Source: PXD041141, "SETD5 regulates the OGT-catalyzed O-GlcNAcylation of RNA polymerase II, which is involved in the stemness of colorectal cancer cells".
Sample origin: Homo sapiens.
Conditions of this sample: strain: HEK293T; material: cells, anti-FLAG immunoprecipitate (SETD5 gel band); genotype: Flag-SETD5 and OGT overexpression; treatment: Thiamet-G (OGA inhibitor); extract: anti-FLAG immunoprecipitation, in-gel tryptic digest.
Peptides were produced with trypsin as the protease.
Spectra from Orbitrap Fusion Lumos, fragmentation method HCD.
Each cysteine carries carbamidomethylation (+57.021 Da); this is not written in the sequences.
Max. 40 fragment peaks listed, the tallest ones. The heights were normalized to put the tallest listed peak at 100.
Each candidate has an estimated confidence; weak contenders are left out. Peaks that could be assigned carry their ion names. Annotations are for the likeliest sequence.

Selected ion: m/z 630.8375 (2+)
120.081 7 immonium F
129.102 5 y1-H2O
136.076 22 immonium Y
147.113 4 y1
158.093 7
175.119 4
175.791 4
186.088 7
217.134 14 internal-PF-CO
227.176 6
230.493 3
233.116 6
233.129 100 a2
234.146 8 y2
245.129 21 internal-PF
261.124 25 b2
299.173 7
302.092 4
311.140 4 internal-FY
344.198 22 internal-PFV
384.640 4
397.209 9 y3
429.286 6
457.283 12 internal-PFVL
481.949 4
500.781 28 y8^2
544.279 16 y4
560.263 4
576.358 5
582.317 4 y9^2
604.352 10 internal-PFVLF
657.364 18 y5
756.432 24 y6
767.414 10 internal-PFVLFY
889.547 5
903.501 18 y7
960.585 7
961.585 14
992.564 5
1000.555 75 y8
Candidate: PYPFVLFYSK, 99%
Elemental formula: C66H89N11O14
Mass error: +1.1 ppm
Matched intensity: 81%
Bond coverage: 9 of 9
Stretches of unproven order: none